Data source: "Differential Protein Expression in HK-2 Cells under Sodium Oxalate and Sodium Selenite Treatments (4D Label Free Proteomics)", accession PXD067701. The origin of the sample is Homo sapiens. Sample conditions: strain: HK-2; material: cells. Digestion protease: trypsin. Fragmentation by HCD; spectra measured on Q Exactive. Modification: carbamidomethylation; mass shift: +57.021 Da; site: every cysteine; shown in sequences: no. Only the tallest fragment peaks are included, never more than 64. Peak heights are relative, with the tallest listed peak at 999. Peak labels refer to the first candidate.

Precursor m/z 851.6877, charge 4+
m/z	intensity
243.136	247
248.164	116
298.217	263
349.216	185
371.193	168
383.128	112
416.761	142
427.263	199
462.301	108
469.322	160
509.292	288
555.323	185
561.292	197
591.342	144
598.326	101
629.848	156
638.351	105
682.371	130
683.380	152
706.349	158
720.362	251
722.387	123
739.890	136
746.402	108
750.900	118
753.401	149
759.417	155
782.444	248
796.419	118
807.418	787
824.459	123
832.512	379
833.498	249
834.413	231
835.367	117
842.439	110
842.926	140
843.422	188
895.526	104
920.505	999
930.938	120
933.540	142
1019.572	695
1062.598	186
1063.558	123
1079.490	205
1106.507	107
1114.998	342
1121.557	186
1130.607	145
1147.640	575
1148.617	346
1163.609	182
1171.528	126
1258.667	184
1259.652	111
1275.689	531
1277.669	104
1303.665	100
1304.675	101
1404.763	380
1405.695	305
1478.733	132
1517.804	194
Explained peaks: 509.292 y4; 832.512 y7; 416.761 y7++; 933.540 y8; 1062.598 y9; 746.402 b6; 930.938 b15++; 1079.490 b18++; 1114.998 b19++; 1171.528 b20++; 1106.507 b19-NH3++
ID: LFEDLKEDDKTHEMEPAEAIETPLLPHQK
P(correct): 90%
Mods: none | Error: +16.5 ppm | Cleavages seen: 8 of 28 | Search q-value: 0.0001 | Order not shown by the fragments: L1-K6, E7-E15, P16-E18, P23-L25, P26-K29
Probably co-isolated: AILEQQVLSEELTTK, 2+, precursor 851.48. Ions: 782.444 b7; 807.418 y7; 895.526 b8; 1019.572 y9; 1275.689 y11; 1517.804 y13